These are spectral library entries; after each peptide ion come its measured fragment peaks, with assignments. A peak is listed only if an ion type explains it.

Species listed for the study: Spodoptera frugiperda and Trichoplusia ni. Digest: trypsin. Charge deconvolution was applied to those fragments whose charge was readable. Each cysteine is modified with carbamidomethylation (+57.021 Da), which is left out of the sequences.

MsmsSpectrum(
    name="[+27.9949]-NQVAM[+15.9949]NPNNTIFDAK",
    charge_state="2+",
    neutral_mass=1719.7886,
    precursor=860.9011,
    peaks={143.046: (6, "b1"), 147.113: (7, "y1"), 218.151: (12, "y2"), 253.093: (26, "b2-H2O"), 271.103: (100, "b2"), 333.178: (12, "y3"), 342.179: (10, "a3"), 353.145: (12, "b3-NH3"), 370.173: (43, "b3"), 441.209: (15, "b4"), 480.246: (25, "y4"), 1019.513: (79, "y9"), 1133.562: (15, "y10"), 1351.630: (9, "y12")}
)
Posterior probability: 90%

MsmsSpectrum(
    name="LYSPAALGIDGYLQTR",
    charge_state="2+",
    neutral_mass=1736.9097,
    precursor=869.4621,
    peaks={136.076: (8, "Imm-Y"), 141.102: (2, "internal PA-CO"), 169.097: (10, "internal PA"), 175.119: (4, "y1"), 185.092: (2, "internal SP"), 238.120: (4, "internal SPA-H2O"), 240.134: (18, "internal PAA"), 249.160: (13, "a2"), 251.103: (2, "internal YS"), 256.130: (9, "internal SPA"), 276.168: (1, "y2"), 277.154: (10, "b2"), 327.167: (9, "internal SPAA"), 353.219: (6, "internal PAAL"), 364.188: (5, "b3"), 404.224: (2, "y3"), 410.242: (4, "internal PAALG"), 517.311: (2, "y4"), 737.395: (37, "y6"), 852.422: (31, "y7"), 965.505: (13, "y8"), 1022.528: (100, "y9"), 1135.616: (46, "y10"), 1206.651: (30, "y11"), 1277.685: (16, "y12"), 1374.737: (50, "y13"), 1461.781: (8, "y14"), 1462.765: (7, "b14")}
)
Posterior probability: 99%

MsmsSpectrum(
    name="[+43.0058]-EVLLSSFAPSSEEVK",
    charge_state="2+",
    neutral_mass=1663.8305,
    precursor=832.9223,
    peaks={120.081: (11, "Imm-F"), 129.102: (2, "y1-H2O"), 130.086: (3, "y1-NH3"), 145.061: (3, "a1"), 147.113: (4, "y1"), 173.056: (30, "b1"), 201.124: (5, "internal LS"), 213.160: (3, "internal VL"), 229.118: (3, "internal EV"), 244.128: (3, "a2"), 246.181: (3, "y2"), 272.124: (100, "b2"), 357.217: (4, "a3"), 385.208: (79, "b3"), 498.296: (20, "b4"), 530.207: (11, "internal PSSEE"), 629.278: (10, "internal PSSEEV"), 775.385: (76, "y7"), 846.421: (47, "y8"), 993.484: (18, "y9"), 1080.523: (21, "y10"), 1167.553: (71, "y11"), 1280.637: (15, "y12")}
)
Posterior probability: 90%

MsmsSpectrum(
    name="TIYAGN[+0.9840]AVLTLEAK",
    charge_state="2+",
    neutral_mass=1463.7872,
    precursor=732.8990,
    peaks={129.102: (6, "y1-H2O"), 130.086: (2, "y1-NH3"), 136.076: (42, "Imm-Y"), 143.118: (2, "internal AV-CO"), 147.113: (9, "y1"), 171.112: (3, "internal AV"), 187.144: (100, "a2"), 207.113: (16, "internal YA-CO"), 215.139: (39, "b2"), 218.151: (8, "y2"), 235.108: (9, "internal YA"), 292.129: (4, "internal YAG"), 329.182: (4, "y3-H2O"), 343.162: (3, "internal GN[+0.9840]AV"), 347.196: (3, "y3"), 378.205: (9, "b3"), 407.157: (3, "internal YAGN[+0.9840]"), 460.276: (7, "y4"), 561.327: (11, "y5"), 674.413: (20, "y6"), 773.491: (7, "y7"), 844.512: (12, "y8"), 887.463: (3, "b9-NH3"), 959.555: (4, "y9"), 1016.564: (57, "y10"), 1087.598: (38, "y11"), 1250.661: (61, "y12")}
)
Posterior probability: 99%

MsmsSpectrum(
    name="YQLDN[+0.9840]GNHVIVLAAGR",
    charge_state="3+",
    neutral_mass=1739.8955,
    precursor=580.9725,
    peaks={136.076: (78, "Imm-Y"), 157.134: (9, "internal LA-CO"), 175.118: (6, "y1"), 185.129: (18, "internal LA"), 275.103: (13, "b2-NH3"), 292.130: (43, "b2"), 303.179: (6, "y3"), 374.217: (13, "y4"), 487.302: (20, "y5"), 586.368: (38, "y6"), 602.829: (5, "y12-NH3^2"), 660.336: (9, "y13-NH3^2"), 699.454: (83, "y7"), 798.519: (36, "y8"), 935.582: (11, "y9"), 1106.641: (18, "y11"), 1221.674: (48, "y12"), 1336.696: (40, "y13"), 1432.761: (15, "y14-NH3"), 1449.782: (100, "y14"), 1560.811: (36, "y15-NH3")}
)
Posterior probability: 98%